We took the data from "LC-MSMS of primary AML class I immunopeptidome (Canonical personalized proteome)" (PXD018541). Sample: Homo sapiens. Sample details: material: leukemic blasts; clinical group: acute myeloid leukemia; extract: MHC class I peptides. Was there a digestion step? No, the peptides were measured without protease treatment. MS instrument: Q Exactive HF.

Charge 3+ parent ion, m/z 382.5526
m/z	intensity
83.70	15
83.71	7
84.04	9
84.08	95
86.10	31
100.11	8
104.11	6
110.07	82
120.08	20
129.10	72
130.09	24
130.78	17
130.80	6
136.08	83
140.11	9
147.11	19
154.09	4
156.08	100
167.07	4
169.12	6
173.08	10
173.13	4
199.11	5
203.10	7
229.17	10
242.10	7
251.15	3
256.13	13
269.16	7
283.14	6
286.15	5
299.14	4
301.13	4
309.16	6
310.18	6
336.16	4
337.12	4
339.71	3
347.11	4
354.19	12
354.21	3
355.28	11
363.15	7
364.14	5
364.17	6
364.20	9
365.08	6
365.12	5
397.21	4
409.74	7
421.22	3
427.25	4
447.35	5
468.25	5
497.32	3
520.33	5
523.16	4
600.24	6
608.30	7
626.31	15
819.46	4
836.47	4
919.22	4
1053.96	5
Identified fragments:
147.11 → y1+
310.18 → y2+
397.21 → y3+
199.11 → y3++
468.25 → y4+
626.31 → y6+
520.33 → b4+
339.71 → b6++
836.47 → b8+
129.10 → y1-H2O+
130.09 → y1-NH3+
608.30 → y6-H2O+
409.74 → b8-H2O++
355.28 → a3+
84.08 → immonium K-NH3
86.10 → immonium L/I
110.07 → immonium H
136.08 → immonium Y
Candidates:
* RIIHGTASYK (99%)
Mods: none | Formula: C51H84N16O14 | Bond coverage: 5 of 9 | Protein match: Ensconsin (MAP7, Q14244) | Taxon: Homo sapiens | Precursor neutral mass: 1144.636 Da